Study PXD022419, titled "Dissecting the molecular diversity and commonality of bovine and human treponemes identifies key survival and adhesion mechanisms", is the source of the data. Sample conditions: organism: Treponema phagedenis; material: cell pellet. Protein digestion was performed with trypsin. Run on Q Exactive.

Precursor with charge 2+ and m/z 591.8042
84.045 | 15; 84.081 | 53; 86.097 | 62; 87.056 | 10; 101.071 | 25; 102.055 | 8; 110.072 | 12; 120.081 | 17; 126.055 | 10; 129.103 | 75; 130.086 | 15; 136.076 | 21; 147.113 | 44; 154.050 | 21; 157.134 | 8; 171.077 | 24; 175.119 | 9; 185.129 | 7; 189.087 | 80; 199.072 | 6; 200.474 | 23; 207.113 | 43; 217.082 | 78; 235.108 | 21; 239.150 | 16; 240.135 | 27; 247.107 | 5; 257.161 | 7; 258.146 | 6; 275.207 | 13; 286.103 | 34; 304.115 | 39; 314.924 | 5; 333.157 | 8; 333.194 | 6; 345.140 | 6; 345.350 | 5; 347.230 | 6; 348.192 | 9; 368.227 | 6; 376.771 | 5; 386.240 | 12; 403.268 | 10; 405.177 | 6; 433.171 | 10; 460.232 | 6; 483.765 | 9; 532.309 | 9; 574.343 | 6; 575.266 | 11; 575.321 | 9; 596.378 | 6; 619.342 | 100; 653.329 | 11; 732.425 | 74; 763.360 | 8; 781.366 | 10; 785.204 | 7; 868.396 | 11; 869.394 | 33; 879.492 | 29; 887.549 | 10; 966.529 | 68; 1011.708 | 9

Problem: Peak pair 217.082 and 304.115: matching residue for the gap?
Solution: A difference of 87.033 is observed; it matches serine (S), residue mass 87.032.

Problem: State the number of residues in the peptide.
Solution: 10 residues long.

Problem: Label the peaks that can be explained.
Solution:
| m/z | ion |
|---|---|
| 147.113 | y_1 |
| 275.207 | y_2 |
| 403.268 | y_3 |
| 532.309 | y_4 |
| 619.342 | y_5 |
| 732.425 | y_6 |
| 879.492 | y_7 |
| 966.529 | y_8 |
| 483.765 | y_8++ |
| 217.082 | b_2 |
| 304.115 | b_3 |
| 129.103 | y_1-H2O |
| 130.086 | y_1-NH3 |
| 386.240 | y_3-NH3 |
| 199.072 | b_2-H2O |
| 286.103 | b_3-H2O |
| 433.171 | b_4-H2O |
| 189.087 | a_2 |
| 207.113 | internal SF-CO |
| 235.108 | internal SF |
| 257.161 | internal QK |
| 345.140 | internal SEQ |
| 348.192 | internal SFL |
| 84.045 | Imm-E-H2O |
| 84.081 | Imm-K-NH3 |
| 86.097 | Imm-L/I |
| 101.071 | Imm-Q |
| 102.055 | Imm-E |
| 120.081 | Imm-F |

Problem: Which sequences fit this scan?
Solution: SESFLSEQKK, probability 0.99